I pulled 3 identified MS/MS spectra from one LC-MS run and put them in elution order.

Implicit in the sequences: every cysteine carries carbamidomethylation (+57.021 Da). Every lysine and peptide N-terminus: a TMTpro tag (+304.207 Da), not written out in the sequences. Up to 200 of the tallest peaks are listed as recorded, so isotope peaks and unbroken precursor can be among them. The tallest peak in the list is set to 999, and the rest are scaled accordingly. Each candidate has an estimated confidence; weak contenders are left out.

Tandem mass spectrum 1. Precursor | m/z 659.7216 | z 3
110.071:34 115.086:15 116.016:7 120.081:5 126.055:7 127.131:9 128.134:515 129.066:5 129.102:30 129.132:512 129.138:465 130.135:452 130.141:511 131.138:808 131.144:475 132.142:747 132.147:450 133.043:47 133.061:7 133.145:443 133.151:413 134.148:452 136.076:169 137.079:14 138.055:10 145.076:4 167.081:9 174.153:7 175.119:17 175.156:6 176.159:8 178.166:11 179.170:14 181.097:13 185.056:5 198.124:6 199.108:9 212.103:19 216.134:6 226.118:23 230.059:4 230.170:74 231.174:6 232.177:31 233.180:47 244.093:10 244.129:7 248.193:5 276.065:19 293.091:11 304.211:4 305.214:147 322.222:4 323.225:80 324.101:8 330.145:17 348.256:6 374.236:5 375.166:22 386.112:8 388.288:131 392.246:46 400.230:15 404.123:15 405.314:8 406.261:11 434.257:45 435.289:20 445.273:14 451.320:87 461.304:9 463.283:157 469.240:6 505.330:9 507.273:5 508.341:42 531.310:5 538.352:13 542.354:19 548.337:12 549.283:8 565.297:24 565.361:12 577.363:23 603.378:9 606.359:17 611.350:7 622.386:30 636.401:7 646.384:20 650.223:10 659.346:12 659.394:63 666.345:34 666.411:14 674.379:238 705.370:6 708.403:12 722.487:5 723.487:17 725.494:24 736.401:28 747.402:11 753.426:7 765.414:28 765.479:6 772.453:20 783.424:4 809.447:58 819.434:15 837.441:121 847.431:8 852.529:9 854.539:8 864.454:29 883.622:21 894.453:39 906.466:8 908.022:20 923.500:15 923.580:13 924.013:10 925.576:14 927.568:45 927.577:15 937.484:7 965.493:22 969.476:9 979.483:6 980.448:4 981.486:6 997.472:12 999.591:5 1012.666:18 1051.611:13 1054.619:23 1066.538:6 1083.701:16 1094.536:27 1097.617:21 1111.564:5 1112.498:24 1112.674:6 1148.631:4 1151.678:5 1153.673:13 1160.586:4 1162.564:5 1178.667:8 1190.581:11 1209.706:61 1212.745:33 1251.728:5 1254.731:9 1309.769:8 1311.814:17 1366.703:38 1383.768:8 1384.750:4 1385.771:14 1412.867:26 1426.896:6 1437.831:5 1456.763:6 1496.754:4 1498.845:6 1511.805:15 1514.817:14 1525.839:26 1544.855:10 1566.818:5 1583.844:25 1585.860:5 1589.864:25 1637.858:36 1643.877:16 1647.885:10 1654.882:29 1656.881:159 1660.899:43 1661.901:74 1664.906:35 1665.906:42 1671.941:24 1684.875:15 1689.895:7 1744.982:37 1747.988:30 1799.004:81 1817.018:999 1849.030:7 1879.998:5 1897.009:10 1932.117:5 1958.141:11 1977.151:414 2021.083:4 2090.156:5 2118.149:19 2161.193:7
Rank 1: EMTVEAEKK, 0.90
Mods: only the fixed ones
From protein: Ankyrin repeat and IBR domain-containing protein 1 (Ankib1, D4A731)
What each peak is: reporter ion 127.131, reporter ion 128.134, reporter ion 129.132, reporter ion 129.138, reporter ion 130.135, reporter ion 130.141, reporter ion 131.138, reporter ion 131.144, reporter ion 132.142, reporter ion 132.147, reporter ion 133.145, reporter ion 133.151, reporter ion 134.148, tag ion 305.214, a1 406.261, b1 434.257, y1 451.320, y4(2+) 542.354, b2 565.297, b3 666.345, b4-18 747.402, b4 765.414, y8(2+) 772.453, y2 883.622, b5 894.453, b6 965.493, y3 1012.666, a7 1066.538, y4 1083.701, b7 1094.536, y5 1212.745, y6 1311.814, y7 1412.867, precursor 1977.151

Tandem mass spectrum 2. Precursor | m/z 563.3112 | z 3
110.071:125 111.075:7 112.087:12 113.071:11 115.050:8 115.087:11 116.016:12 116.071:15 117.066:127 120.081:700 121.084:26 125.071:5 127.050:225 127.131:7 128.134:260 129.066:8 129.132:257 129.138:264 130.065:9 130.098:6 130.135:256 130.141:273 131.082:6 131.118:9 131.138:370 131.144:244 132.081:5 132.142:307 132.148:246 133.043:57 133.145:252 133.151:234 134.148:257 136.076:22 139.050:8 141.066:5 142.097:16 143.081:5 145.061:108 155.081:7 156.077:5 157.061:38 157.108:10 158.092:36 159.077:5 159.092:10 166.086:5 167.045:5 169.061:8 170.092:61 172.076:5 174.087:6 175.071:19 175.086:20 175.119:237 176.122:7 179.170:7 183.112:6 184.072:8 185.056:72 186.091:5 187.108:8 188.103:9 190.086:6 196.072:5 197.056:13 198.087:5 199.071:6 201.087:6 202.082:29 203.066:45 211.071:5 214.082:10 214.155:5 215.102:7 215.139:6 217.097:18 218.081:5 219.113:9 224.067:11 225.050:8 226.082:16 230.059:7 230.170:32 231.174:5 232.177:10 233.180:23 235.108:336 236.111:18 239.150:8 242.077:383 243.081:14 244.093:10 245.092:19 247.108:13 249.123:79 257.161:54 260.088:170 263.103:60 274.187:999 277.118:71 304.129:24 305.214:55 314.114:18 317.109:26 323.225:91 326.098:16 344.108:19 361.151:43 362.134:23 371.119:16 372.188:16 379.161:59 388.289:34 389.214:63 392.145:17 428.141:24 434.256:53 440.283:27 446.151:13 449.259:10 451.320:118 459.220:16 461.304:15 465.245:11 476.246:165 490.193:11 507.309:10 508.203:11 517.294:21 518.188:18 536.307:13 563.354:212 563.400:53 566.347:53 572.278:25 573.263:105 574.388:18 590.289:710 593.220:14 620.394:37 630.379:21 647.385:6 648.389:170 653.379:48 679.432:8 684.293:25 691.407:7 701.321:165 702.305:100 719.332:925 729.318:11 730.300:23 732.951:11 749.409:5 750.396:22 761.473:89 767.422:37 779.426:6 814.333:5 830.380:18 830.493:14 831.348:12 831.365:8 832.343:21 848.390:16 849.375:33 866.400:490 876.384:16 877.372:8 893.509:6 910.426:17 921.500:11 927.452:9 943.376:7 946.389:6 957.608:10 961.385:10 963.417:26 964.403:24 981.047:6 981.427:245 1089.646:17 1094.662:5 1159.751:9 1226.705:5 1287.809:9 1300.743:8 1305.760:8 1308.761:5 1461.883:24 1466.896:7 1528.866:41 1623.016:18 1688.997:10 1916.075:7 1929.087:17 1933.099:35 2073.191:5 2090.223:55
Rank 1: ETILCNSDK, 0.90
Mods: only the fixed ones
From protein: Calsyntenin-2 (Clstn2, Q8VDA1)
What each peak is: reporter ion 127.131, reporter ion 128.134, reporter ion 129.132, reporter ion 129.138, reporter ion 130.135, reporter ion 130.141, reporter ion 131.138, reporter ion 131.144, reporter ion 132.142, reporter ion 132.148, immonium C(cam) 133.043, reporter ion 133.145, reporter ion 133.151, reporter ion 134.148, tag ion 305.214, b1 434.256, y1 451.320, a2 507.309, b2-18 517.294, y2 566.347, a3 620.394, b3-18 630.379, b3 648.389, y3 653.379, y4-18 749.409, y4-17 750.396, b4 761.473, y4 767.422, a5 893.509, y5-17 910.426, b5 921.500, y5 927.452

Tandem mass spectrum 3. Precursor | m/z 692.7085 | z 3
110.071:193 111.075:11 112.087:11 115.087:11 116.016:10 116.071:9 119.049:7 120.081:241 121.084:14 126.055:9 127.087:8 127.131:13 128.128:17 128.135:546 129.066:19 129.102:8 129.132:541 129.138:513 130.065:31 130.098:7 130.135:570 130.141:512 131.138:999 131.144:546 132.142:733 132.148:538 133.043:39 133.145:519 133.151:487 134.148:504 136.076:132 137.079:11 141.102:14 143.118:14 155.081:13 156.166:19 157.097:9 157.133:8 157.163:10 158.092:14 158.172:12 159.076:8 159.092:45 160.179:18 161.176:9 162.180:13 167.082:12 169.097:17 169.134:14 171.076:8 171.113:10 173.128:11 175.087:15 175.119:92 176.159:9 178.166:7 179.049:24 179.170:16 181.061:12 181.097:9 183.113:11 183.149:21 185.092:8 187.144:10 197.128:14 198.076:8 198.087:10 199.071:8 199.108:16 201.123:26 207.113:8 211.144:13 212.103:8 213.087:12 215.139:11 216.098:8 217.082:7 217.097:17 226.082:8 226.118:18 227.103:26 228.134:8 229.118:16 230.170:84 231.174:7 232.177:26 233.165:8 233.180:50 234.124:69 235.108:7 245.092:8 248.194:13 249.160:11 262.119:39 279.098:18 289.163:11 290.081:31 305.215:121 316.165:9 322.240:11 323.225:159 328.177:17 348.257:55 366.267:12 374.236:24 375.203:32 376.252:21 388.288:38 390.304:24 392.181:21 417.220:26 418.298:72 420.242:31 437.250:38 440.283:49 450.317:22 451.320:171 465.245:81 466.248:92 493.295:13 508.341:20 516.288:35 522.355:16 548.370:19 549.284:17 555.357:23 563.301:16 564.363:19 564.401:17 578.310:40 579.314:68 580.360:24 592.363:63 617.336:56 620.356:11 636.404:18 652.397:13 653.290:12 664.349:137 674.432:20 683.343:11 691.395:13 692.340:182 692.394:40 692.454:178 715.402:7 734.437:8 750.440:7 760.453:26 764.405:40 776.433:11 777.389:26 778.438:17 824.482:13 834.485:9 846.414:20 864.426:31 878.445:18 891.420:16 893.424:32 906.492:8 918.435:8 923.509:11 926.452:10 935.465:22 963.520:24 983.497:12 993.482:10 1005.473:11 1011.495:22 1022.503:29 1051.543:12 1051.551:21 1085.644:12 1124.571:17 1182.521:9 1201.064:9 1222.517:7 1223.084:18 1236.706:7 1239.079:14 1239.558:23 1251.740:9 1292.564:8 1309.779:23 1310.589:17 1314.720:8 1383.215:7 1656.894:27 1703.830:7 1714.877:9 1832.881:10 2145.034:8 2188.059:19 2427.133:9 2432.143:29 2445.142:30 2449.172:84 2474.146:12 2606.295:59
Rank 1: DEIDSFLQSTGQK, 0.99
Mods: only the fixed ones
From protein: 25-hydroxycholesterol 7-alpha-hydroxylase (Cyp7b1, Q63688)
What each peak is: immonium F 120.081, immonium F 13C 121.084, reporter ion 127.131, reporter ion 128.128, reporter ion 128.135, reporter ion 129.132, reporter ion 129.138, reporter ion 130.135, reporter ion 130.141, reporter ion 131.138, reporter ion 131.144, reporter ion 132.142, reporter ion 132.148, reporter ion 133.145, reporter ion 133.151, reporter ion 134.148, tag ion 305.215, b1 420.242, y1 451.320, b2 549.284, y3 636.404, b4 777.389, y5 824.482, b5-18 846.414, b5 864.426, a6 983.497, b6-18 993.482, b6 1011.495, b7 1124.571, y12 1656.894

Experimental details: Taxonomy: Rattus norvegicus. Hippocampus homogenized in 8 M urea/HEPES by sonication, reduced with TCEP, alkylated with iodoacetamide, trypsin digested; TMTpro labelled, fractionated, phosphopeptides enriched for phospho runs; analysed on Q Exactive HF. Conditions of this sample: material: hippocampus; time: aged (70 weeks old at start); tmt mix: ethanol gavage and water gavage rats; fraction: 24. Digestion enzyme: trypsin. Acquired on Q Exactive HF.